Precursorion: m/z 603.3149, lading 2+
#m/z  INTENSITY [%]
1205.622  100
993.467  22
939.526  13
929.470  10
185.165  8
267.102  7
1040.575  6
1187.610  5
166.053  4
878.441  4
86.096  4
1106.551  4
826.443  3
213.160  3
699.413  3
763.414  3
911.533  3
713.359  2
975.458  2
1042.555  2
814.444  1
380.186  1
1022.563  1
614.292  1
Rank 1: VLDDNRLLTM(ox)
ID confidence: 0.99
Modifications: oxidation on M10
Molecular formula: C50H88N14O18S
Calculated mass: 1204.6122 Da
Share of listed intensity explained: 97%
Backbone bonds with an ion: 8 of 9
From protein: Cytoplasmic dynein 2 heavy chain 1 (DYNC2H1, Q8NCM8)
Residues: 2069-2078
Precursor neutral mass: 1204.615 Da
Residues the ladder does not order: N5-R6
Peak identities:
- imm L/I, 86.096
- y1+, 166.053
- a2+, 185.165
- b2+, 213.160
- y2+, 267.102
- y3+, 380.186
- y6-CH4SO+, 699.413
- b6+, 713.359
- y6+, 763.414
- y7-CH4SO+, 814.444
- b7+, 826.443
- y7+, 878.441
- a8+, 911.533
- y8-CH4SO+, 929.470
- b8+, 939.526
- y8-H2O+, 975.458
- y8+, 993.467
- b9-H2O+, 1022.563
- b9+, 1040.575
- y9-CH4SO+, 1042.555
- y9+, 1106.551
- prec+, 1205.622

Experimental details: Species: Homo sapiens. The sample: run type: fraction series; strain: SK-N-MC expressing HLA-A*02:01; material: cells; health: Ewing sarcoma; treatment: untreated; extract: HLA class I peptides (bb7.2 immunoprecipitation); fraction: 4. Sample preparation did not include digestion with a protease. The instrument in this experiment was Orbitrap Fusion.